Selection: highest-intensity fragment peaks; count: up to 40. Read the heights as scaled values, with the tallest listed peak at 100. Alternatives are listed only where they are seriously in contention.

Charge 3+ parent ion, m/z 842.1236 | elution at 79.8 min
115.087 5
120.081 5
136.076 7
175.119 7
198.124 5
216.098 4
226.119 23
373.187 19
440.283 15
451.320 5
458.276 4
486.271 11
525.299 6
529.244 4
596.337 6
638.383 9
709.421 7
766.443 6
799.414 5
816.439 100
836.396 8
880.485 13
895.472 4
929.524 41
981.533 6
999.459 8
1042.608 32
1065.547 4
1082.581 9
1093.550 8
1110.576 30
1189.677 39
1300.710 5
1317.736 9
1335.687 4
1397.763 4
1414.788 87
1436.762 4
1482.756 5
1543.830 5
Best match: [+304.2071]-LGYAGNTEPQFIIPSC[+57.0215]IAIR - confident, 99%
Modified residues: a TMTpro tag on the N-terminus and carbamidomethylation on C16
Calculated mass: 2523.3480 Da
Precursor mass error: +0.4 ppm
Cleavages seen: 12 of 19
Source protein: Actin related protein 3B (Actr3b, A0ABK0M016)
Organism: Rattus norvegicus
Fragment assignments: 175.119 [y1] | 816.439 [y7] | 929.524 [y8] | 1042.608 [y9] | 1189.677 [y10] | 1317.736 [y11] | 1414.788 [y12] | 1543.830 [y13] | 638.383 [b3] | 709.421 [b4] | 766.443 [b5] | 880.485 [b6] | 981.533 [b7] | 1110.576 [b8] | 1335.687 [b10] | 1482.756 [b11] | 799.414 [y7-NH3] | 1300.710 [y11-NH3] | 1397.763 [y12-NH3] | 1093.550 [b8-NH3] | 1082.581 [a8] | 198.124 [internal PQ-CO] | 216.098 [internal NT] | 226.119 [internal PQ] | 373.187 [internal PQF] | 486.271 [internal PQFI] | 529.244 [internal PSC[+57.0215]IA] | 120.081 [immonium F] | 136.076 [immonium Y]

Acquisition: Sample: Rattus norvegicus. The sample: material: hippocampus; time: young adult (8 weeks old at start); tmt mix: ethanol gavage and water gavage rats; fraction: 13. Enzyme: trypsin. For these measurements the instrument was Q Exactive HF.